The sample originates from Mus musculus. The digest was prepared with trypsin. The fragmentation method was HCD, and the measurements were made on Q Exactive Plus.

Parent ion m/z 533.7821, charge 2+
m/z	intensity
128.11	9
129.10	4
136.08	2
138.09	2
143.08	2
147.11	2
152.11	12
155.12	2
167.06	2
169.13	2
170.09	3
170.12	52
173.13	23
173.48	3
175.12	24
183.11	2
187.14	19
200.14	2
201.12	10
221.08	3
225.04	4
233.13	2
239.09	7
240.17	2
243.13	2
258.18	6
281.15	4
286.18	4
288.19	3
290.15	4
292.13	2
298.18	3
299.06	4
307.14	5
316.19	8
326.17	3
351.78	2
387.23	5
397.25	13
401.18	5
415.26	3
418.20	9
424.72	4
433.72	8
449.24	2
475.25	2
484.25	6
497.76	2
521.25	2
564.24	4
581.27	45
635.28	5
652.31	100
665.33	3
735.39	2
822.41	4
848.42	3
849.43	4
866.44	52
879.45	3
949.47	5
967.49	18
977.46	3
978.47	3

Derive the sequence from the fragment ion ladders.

Precursor at m/z 533.7821 and 2+, hence neutral mass 1065.550 Da.

y-ion ladder, read starting at the C-terminus, from H2O plus a proton (19.018):
y1 175.12: +156.10 = R
y2 290.15: +115.03 = D
y3 418.20: +128.05 = Q
y4 581.27: +163.07 = Y
y5 652.31: +71.04 = A
y? 866.44: +214.13 = perhaps L/I + T (order unknown)
y? 967.49: +101.05 = T
Delta mass, final y ion to intact peptide (MH+): 99.07 = V

b fragments, read from the N-terminus, starting with one proton (1.007):
b2 201.12: +200.11 = perhaps L/I + S, or T + V (order unknown)
b? 415.26: +214.14 = perhaps L/I + T (order unknown)

Reading, N- to C-terminus: VT[214.14 Da]AYQDR (unresolved stretches are given as masses).

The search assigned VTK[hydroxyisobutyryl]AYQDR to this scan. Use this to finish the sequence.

214.14 Da is K[hydroxyisobutyryl], whose residues add up to 214.132.
The peptide's calculated mass is 1065.545 Da.

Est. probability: 90%
Interpreted peaks:
ion	m/z
y5	652.31
y6	866.44
y4	581.27
y1	175.12
a2	173.13
y7	967.49
b3-H2O	397.25
b2	201.12
y3	418.20
internal TK[hydroxyisobutyryl]	316.19
y6 2+	433.72
y7 2+	484.25
internal K[hydroxyisobutyryl]A-CO	258.18
y5-NH3	635.28
internal TK[hydroxyisobutyryl]A	387.23
y3-NH3	401.18
internal K[hydroxyisobutyryl]A	286.18
y4-NH3	564.24
y2	290.15
y6-H2O 2+	424.72
b3	415.26
internal TK[hydroxyisobutyryl]-H2O	298.18
internal TK[hydroxyisobutyryl]-CO	288.19
Y immonium	136.08
internal K[hydroxyisobutyryl]AY	449.24
b2-H2O	183.11
y7-H2O 2+	475.25
internal YQ	292.13